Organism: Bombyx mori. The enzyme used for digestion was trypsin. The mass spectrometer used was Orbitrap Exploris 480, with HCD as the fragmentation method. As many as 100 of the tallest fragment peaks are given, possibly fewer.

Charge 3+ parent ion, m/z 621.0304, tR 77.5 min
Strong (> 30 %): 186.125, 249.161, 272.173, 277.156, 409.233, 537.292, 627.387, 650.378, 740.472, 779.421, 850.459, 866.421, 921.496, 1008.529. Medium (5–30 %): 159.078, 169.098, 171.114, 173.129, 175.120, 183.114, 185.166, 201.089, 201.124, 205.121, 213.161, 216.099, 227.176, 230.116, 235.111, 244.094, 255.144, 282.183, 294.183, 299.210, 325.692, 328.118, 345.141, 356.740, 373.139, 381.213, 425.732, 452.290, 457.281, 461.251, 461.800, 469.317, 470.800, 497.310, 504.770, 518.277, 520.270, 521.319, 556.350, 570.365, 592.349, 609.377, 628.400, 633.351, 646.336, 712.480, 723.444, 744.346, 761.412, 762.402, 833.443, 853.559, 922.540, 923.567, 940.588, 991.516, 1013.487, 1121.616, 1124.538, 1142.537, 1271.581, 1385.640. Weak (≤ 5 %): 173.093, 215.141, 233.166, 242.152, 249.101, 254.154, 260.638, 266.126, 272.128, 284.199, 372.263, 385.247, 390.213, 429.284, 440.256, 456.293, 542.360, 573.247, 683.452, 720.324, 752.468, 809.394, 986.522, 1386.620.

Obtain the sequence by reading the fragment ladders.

Precursor at m/z 621.0304 and 3+, hence neutral mass 1860.069 Da.

The y-ion series, read from the C-terminus, with a start of 19.018 (water plus a proton):
y1 175.120: +156.102 = R
y2 272.173: +97.053 = P
y3 409.233: +137.060 = H
y4 537.292: +128.059 = Q
y5 650.378: +113.086 = L/I
y6 779.421: +129.043 = E
y7 850.459: +71.038 = A
y8 921.496: +71.037 = A
y9 1008.529: +87.033 = S
y10 1121.616: +113.087 = L/I
Whole peptide (MH+) minus the last y ion: 739.46 = a gap (residues unknown)

The b series is read from the N-terminus and starts from a proton (1.007):
b2 171.114: +170.107 = possibly A + V, or G + L/I (order not shown)
b3 284.199: +113.085 = L/I
b4 469.317: +185.118 = K(+57.02)
b5 556.350: +87.033 = S
b6 627.387: +71.037 = A
b7 740.472: +113.085 = L/I
b8 853.559: +113.087 = L/I
b9 940.588: +87.029 = S

Partial sequence: [170.107]LK(cam)SALLSAAELQHPR. Each L may be isoleucine.

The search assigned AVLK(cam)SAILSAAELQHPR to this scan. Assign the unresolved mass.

The gap of 170.107 is AV, calculated 170.106.
Total: 1860.058 Da calculated, 1860.069 Da from the precursor.

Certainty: very likely
Peak annotations: 159.078 internal SA, 171.114 b2, 173.093 internal AE-CO, 173.129 internal LS-CO, 175.120 y1, 183.114 internal LS-H2O, 185.166 internal VL-CO, 201.089 internal AE, 201.124 internal LS, 205.121 y3++, 213.161 internal VL, 227.176 internal IL, 230.116 internal SAA, 242.152 internal LQ, 255.144 y2-NH3, 260.638 y4-NH3++, 266.126 internal QH, 272.128 internal AAE, 272.173 y2, 284.199 b3, 299.210 internal LK(cam), 325.692 y5++, 381.213 y6-H2O++, 385.247 internal SAIL, 390.213 y6++, 409.233 y3, 425.732 y7++, 452.290 b4-NH3, 457.281 internal LK(cam)SA, 461.251 y8++, 469.317 b4, 470.800 b9++, 497.310 b10-H2O++, 504.770 y9++, 520.270 y4-NH3, 537.292 y4, 556.350 b5, 609.377 b6-H2O, 627.387 b6, 633.351 y5-NH3, 650.378 y5, 712.480 a7, 723.444 b7-NH3, 740.472 b7, 761.412 y6-H2O, 762.402 y6-NH3, 779.421 y6, 850.459 y7, 853.559 b8, 921.496 y8, 923.567 b9-NH3, 940.588 b9, 1008.529 y9, 1121.616 y10